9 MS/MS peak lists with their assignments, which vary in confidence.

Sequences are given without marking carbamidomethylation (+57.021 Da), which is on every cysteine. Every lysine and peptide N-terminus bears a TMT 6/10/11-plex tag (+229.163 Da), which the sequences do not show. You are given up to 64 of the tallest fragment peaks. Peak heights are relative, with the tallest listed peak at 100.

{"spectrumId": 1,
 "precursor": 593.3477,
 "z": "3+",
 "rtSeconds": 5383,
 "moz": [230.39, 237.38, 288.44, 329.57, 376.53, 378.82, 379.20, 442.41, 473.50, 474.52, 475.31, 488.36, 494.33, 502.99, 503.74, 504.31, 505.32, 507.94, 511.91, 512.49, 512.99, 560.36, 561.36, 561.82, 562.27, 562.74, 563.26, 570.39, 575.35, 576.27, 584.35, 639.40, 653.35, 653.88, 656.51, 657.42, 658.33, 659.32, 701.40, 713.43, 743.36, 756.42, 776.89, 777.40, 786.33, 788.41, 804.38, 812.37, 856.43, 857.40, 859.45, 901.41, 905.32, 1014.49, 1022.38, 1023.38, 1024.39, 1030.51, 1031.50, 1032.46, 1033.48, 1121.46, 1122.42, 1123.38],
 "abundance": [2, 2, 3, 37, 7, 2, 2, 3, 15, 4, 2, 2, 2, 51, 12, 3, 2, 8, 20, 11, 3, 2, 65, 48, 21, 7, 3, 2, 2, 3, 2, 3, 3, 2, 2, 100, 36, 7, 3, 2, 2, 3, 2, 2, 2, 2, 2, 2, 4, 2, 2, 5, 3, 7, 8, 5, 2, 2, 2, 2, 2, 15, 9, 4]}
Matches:
- IMNTFSVVPSPK [favoured]
Neutral mass: 1777.021 Da
Ions assigned: {"657.42": "y4", "561.36": "b8^2", "502.99": "b7-H2O^2", "329.57": "y4^2", "658.33": "y4 13C", "511.91": "b7^2", "1121.46": "b8", "473.50": "y2", "1122.42": "b8 13C", "1022.38": "b7", "376.53": "y1", "1023.38": "b7 13C", "756.42": "y5", "639.40": "y4-H2O", "570.39": "b3-H2O", "378.82": "y5^2"}

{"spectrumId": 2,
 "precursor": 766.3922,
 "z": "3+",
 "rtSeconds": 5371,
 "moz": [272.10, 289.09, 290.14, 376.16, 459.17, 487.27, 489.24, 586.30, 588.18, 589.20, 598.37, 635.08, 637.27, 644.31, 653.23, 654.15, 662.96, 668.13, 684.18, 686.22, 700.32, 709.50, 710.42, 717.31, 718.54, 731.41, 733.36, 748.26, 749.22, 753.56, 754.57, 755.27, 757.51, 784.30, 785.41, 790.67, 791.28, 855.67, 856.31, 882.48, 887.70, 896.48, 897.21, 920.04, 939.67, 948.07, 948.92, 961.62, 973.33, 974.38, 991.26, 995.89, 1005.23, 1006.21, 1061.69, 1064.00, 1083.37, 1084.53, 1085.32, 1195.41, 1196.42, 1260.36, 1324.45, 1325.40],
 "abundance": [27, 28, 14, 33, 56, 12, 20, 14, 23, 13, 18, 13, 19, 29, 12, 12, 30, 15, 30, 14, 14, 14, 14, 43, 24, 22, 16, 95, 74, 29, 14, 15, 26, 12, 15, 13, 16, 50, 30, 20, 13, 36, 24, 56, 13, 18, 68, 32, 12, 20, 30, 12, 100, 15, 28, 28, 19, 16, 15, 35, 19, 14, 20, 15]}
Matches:
- GGLHDFRSPPPGM(ox)GLNQNR with an M+2 precursor [uncertain]
Neutral mass: 2296.155 Da (M+2 peak)
Ions assigned: {"1005.23": "y18^2", "920.04": "y16^2", "856.31": "b6", "644.31": "y5", "289.09": "y2", "272.10": "y2-NH3", "709.50": "b5"}

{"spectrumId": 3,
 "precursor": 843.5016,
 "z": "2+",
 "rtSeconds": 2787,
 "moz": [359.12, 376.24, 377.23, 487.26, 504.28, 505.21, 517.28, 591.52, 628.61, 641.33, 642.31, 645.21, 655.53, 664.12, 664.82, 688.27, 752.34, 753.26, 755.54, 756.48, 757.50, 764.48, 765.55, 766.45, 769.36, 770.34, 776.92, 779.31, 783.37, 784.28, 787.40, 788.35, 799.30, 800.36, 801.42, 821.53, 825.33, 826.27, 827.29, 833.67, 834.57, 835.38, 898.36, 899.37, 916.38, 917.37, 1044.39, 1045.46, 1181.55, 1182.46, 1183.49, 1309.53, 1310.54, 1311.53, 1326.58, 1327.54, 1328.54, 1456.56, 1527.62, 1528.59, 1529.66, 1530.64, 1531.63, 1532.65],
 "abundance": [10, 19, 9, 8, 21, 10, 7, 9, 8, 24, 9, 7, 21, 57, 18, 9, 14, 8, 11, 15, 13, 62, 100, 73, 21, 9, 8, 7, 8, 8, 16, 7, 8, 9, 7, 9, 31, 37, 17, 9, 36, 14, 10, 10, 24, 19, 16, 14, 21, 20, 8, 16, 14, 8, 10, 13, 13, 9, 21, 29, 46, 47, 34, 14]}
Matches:
- EAKEQHQK with an M+1 precursor [secure]
Formula: C65[13C]12H128N17[15N]3O21; Share of listed intensity explained: 26%; Species: Homo sapiens; Neutral mass: 1684.989 Da (M+1 peak)
Ions assigned: {"664.12": "y7^2", "916.38": "b4", "641.33": "y3", "1181.55": "b6", "769.36": "y4", "504.28": "y2", "1182.46": "b6 13C", "376.24": "y1", "1044.39": "b5", "787.40": "b3", "752.34": "y4-NH3", "1326.58": "y7", "898.36": "y5", "359.12": "b1", "642.31": "y3 13C", "487.26": "y2-NH3", "753.26": "y4-NH3 13C", "788.35": "b3 13C"}

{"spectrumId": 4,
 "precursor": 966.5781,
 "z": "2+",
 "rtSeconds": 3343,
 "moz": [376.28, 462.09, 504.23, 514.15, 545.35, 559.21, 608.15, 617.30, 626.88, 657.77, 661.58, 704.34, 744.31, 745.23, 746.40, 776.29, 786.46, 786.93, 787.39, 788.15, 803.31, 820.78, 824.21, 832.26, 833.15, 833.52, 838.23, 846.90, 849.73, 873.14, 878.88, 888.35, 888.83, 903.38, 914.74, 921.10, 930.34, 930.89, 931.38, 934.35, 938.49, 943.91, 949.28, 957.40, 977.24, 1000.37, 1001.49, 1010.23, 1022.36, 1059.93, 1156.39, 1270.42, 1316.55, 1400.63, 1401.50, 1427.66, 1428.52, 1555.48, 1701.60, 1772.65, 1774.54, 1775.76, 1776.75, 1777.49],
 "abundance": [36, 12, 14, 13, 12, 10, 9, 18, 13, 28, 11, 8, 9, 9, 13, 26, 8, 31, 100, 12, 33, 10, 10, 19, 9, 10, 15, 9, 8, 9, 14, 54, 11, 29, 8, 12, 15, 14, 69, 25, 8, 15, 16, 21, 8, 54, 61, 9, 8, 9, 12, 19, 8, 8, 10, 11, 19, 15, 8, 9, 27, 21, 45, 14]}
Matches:
- ESKQPASQLQK with an M+1 precursor [secure]
Formula: C76[13C]12H150N19[15N]3O25; Share of listed intensity explained: 35%; Species: Homo sapiens; Neutral mass: 1931.142 Da (M+1 peak)
Ions assigned: {"787.39": "y10^2", "931.38": "b4", "1000.37": "y7", "376.28": "y1", "803.31": "b3", "903.38": "y6", "657.77": "b8^2", "832.26": "y5", "617.30": "y3", "504.23": "y2", "1427.66": "b9", "833.15": "y5 13C", "786.46": "b3-NH3"}

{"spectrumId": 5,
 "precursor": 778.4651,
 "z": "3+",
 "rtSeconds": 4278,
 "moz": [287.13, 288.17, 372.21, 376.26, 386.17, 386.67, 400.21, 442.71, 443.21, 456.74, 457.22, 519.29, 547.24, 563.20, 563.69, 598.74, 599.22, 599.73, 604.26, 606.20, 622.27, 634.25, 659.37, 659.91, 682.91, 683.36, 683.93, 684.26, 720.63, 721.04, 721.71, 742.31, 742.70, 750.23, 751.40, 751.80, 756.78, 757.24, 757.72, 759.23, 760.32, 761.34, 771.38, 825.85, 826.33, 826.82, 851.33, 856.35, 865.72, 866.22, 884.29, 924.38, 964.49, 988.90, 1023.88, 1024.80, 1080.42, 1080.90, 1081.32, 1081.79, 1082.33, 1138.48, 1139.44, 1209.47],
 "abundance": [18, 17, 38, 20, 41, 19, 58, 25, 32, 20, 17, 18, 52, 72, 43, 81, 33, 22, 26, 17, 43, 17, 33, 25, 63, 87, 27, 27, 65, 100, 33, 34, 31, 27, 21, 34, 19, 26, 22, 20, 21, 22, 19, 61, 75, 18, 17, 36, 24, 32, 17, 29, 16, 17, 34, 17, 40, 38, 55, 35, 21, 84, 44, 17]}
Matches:
- ALALGSAALGAAFATGLFLGRR [outside chance]
Neutral mass: 2332.373 Da
Ions assigned: {"598.74": "b12^2", "563.20": "b11^2", "386.17": "a2", "1080.42": "b21^2", "742.31": "b6", "659.91": "y13-H2O^2", "761.34": "y6 or y15^2", "457.22": "a3"}

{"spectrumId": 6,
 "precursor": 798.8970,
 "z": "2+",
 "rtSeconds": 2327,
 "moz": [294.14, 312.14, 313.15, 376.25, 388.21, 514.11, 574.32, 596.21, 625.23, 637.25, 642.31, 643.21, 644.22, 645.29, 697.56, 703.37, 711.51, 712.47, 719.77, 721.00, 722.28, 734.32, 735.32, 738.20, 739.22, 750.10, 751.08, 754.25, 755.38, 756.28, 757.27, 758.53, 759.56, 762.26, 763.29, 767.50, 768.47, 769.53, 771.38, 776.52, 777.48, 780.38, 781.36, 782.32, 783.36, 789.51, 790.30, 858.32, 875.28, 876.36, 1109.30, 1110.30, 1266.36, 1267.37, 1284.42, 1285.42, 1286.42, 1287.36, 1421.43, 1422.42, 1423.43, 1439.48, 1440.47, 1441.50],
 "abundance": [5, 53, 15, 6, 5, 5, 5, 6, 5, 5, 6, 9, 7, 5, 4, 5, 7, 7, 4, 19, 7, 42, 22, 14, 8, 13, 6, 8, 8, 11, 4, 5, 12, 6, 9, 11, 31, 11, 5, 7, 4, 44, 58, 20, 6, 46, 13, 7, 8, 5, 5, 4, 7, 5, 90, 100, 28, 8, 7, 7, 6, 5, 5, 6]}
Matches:
- GTVSFHSHSDHR with an M+1 precursor [secure]
Formula: C65[13C]4H103N22[15N]O21; Share of listed intensity explained: 33%; Neutral mass: 1595.779 Da (M+1 peak)
Ions assigned: {"1284.42": "b10", "312.14": "y2", "789.51": "precursor-H2O^2", "721.00": "b5 or y6-NH3", "738.20": "y6", "739.22": "y6 13C", "875.28": "y7", "1421.43": "b11", "1266.36": "b10-H2O", "1422.42": "b11 13C", "574.32": "b4", "1267.37": "b10-H2O 13C", "876.36": "y7 13C", "514.11": "y4", "294.14": "y2-H2O", "388.21": "b2", "703.37": "b5-H2O", "1109.30": "y9", "1110.30": "y9 13C"}

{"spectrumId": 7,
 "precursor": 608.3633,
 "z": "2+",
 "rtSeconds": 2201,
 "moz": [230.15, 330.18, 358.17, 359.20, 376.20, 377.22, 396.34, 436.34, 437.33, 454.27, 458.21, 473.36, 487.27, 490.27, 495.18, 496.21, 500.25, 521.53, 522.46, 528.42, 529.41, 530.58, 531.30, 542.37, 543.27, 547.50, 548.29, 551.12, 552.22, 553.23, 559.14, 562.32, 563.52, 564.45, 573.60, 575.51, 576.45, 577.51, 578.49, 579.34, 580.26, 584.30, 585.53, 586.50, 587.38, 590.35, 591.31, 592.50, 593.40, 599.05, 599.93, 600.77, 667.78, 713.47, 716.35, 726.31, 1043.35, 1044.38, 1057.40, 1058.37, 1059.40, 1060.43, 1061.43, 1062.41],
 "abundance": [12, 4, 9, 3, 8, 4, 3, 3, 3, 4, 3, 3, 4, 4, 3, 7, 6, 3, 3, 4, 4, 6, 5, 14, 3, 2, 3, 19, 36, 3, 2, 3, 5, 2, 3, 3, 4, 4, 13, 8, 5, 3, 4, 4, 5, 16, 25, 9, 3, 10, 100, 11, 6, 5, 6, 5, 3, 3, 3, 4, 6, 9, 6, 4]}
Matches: unassigned
Neutral mass: 1214.712 Da

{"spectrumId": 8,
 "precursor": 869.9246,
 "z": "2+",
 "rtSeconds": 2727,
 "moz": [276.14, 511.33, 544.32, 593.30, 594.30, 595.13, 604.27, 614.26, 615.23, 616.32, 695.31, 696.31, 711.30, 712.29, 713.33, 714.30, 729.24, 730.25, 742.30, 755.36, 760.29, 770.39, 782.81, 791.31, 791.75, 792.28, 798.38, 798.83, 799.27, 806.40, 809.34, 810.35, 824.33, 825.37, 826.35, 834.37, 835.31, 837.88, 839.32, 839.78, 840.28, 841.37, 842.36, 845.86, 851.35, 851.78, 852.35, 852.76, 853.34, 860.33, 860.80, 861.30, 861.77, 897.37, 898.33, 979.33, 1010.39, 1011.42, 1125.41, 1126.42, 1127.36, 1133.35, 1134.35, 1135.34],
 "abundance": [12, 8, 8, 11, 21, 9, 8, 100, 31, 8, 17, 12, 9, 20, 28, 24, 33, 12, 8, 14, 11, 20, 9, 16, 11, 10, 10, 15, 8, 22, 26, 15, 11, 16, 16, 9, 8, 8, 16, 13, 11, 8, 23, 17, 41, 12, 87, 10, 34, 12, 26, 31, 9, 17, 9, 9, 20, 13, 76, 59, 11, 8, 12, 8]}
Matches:
- EWSQHIN(deam)GASHSR [uncertain]
Neutral mass: 1737.835 Da
Ions assigned: {"614.26": "y6", "1125.41": "b7", "1126.42": "b7 13C", "729.24": "y7", "615.23": "y6 13C", "861.30": "precursor-H2O^2", "842.36": "y8", "1010.39": "b6", "897.37": "b5", "1011.42": "b6 13C", "730.25": "y7 13C", "824.33": "y8-H2O", "760.29": "b4", "898.33": "b5 13C", "979.33": "y9", "604.27": "a3", "742.30": "b4-H2O"}

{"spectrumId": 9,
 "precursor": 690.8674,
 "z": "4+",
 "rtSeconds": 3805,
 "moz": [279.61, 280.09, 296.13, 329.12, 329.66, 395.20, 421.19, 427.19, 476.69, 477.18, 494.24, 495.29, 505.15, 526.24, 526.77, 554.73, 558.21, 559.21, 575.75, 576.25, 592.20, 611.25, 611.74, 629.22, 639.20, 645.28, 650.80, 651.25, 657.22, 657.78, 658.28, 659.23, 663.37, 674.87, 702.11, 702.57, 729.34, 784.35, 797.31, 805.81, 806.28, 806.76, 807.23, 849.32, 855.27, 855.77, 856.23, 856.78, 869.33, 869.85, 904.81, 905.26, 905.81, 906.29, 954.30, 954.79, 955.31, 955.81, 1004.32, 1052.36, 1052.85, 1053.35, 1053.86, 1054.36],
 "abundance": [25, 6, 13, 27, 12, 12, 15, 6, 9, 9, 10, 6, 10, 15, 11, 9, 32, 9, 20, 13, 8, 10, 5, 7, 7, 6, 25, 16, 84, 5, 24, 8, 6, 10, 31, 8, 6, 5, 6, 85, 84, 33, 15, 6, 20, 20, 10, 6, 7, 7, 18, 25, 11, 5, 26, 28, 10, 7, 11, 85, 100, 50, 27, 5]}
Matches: unidentified
Neutral mass: 2759.440 Da

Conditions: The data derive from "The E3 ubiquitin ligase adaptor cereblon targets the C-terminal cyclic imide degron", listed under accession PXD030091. The study's record names Homo sapiens and Bos taurus. Conditions of this sample: strain: MM.1S; material: cells. Digestion: trypsin. Instrument = Orbitrap Fusion Lumos; fragmentation = CID. Low-resolution MS/MS; allow 0.5 m/z on fragment masses.